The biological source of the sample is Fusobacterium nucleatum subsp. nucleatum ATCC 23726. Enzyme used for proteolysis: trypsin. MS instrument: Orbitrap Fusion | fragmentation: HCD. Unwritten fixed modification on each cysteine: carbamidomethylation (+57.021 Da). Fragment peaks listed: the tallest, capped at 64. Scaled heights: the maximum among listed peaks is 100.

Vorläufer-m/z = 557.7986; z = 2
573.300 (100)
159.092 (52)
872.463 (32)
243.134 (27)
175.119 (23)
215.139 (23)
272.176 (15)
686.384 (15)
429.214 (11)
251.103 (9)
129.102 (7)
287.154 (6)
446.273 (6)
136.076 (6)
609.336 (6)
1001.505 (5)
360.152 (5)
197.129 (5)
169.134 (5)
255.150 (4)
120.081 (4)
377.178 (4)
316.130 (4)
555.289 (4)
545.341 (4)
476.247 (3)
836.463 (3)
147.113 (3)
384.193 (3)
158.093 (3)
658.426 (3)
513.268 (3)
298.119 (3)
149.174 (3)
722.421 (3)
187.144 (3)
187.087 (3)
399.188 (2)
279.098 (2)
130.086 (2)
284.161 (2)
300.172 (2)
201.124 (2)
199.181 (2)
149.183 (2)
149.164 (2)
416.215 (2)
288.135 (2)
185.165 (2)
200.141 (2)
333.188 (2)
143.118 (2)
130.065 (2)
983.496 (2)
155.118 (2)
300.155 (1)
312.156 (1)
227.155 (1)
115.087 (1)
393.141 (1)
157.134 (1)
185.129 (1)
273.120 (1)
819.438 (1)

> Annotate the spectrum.
175.119 y1, 377.178 y3, 476.247 y4, 573.300 y5, 287.154 y5^2, 686.384 y6, 872.463 y7, 1001.505 y8, 243.134 b2, 429.214 b3, 158.093 y1-NH3, 273.120 y2-NH3, 360.152 y3-NH3, 555.289 y5-H2O, 983.496 y8-H2O, 215.139 a2, 169.134 int. PV-CO, 197.129 int. PV, 272.176 int. WI-CO, 284.161 int. PVS, 288.135 int. EW-CO, 298.119 int. EW-H2O, 300.172 int. WI, 316.130 int. EW, 399.188 int. PVSD, 159.092 imm W

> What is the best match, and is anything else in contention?
1. IEWIPVSDR, 0.99

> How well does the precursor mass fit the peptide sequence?
m/z (calc) = 557.7982; error = +0.7 ppm.

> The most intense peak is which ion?
m/z 573.300 is labelled y5, which refers to the last 5 residues (PVSDR), charge 1+.